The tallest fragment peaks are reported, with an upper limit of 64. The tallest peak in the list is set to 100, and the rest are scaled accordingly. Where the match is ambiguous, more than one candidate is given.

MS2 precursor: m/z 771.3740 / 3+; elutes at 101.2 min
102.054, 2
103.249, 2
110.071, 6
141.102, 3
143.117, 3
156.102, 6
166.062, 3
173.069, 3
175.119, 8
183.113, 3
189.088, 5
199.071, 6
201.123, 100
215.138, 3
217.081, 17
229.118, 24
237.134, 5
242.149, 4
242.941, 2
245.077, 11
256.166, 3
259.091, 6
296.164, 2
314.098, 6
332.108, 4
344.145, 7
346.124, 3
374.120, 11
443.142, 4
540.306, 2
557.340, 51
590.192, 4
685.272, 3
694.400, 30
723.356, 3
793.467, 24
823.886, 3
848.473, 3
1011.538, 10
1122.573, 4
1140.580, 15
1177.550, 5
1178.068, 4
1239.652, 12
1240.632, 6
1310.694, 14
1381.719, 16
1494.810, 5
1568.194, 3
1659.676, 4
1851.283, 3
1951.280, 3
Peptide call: DIDTDEELAAVEW(+31.99)VHPTAIR (probable)
Molecular formula: C100H154N26O37
Theoretical neutral mass: 2311.0968 Da
Precursor error: +1.4 ppm
Explained intensity: 83%
Bonds covered: 12 of 19
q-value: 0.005
Taxon: Haloferax volcanii
Precursor neutral mass: 2311.100 Da
Stretches of unproven order: D1-I2, T4-E7, P16-I19
Marked peaks: 102.054 -> E immonium, 110.071 -> H immonium, 175.119 -> y1+, 189.088 -> DT-CO internal, 199.071 -> DT-H2O internal, 201.123 -> a2+, 217.081 -> DT internal, 229.118 -> b2+, 237.134 -> VH internal, 242.149 -> AAV internal, 245.077 -> DE internal, 256.166 -> LAA internal, 259.091 -> EE internal, 314.098 -> DTD-H2O internal, 332.108 -> DTD internal, 344.145 -> b3+, 346.124 -> TDE internal, 374.120 -> DEE internal, 557.340 -> y5+, 694.400 -> y6+, 793.467 -> y7+, 1011.538 -> y8+, 1122.573 -> y9-H2O+, 1140.580 -> y9+, 1239.652 -> y10+, 1310.694 -> y11+, 1381.719 -> y12+, 1494.810 -> y13+

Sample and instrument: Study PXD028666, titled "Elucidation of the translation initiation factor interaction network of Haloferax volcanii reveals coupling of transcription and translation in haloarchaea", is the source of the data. This sample is of Haloferax volcanii origin. Sample conditions: material: cytoplasmic extract, nickel affinity eluate; extract: His6-tag co-affinity isolation, tryptic digest. Enzyme used for proteolysis: trypsin. Instrument and fragmentation method: LTQ Orbitrap Velos, HCD.